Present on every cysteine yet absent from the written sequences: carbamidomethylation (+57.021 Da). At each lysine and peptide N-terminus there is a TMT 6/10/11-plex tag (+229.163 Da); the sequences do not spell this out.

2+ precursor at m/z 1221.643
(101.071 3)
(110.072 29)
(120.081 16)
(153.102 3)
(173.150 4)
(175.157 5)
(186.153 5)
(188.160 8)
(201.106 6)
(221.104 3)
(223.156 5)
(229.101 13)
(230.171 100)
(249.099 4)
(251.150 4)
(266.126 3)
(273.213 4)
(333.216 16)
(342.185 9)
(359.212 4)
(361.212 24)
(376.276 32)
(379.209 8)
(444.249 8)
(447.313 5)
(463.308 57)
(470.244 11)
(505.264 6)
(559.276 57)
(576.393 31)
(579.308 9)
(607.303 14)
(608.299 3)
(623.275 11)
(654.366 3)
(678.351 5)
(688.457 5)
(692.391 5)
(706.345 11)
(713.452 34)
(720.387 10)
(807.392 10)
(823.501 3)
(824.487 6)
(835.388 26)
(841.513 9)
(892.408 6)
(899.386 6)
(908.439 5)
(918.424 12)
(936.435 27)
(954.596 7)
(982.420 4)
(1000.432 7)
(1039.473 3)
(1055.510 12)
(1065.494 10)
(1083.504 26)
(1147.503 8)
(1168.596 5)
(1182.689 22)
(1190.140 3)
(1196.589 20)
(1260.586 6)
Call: MM(ox)DFETFLPMLQHISK
Conf.: fairly high, 95%
Modified residues: oxidation on M2 | Chemical formula: C105[13C]8H178N22[15N]2O29S3 | Intensity explained: 79% | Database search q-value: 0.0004 | Protein's organism: Mus musculus | Observed mass: 2441.271 Da
Peak assignments:
immonium Q: 101.071
immonium H: 110.072
immonium F: 120.081
whole tag: 230.171
a1: 333.216
int. LPM: 342.185
b1: 361.212
y1: 376.276
int. LQH: 379.209
b2-CH4SO: 444.249
y2: 463.308
int. PMLQ: 470.244
b3-CH4SO: 559.276
y3: 576.393
int. PMLQH: 607.303
b3: 623.275
b4-CH4SO: 706.345
y4: 713.452
int. PMLQHI: 720.387
y5-H2O: 823.501
y5-NH3: 824.487
b5-CH4SO: 835.388
y5: 841.513
b5: 899.386
b6-CH4SO: 936.435
y6: 954.596
b6-H2O: 982.420
b6: 1000.432
b7-CH4SO: 1083.504
b7: 1147.503
y8: 1182.689
b8-CH4SO: 1196.589
b8: 1260.586

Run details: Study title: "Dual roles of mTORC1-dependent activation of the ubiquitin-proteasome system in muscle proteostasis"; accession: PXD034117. Organism: Mus musculus. Sample details: material: skeletal muscle. Digestion enzyme: trypsin. Note that the instrument was Q Exactive HF.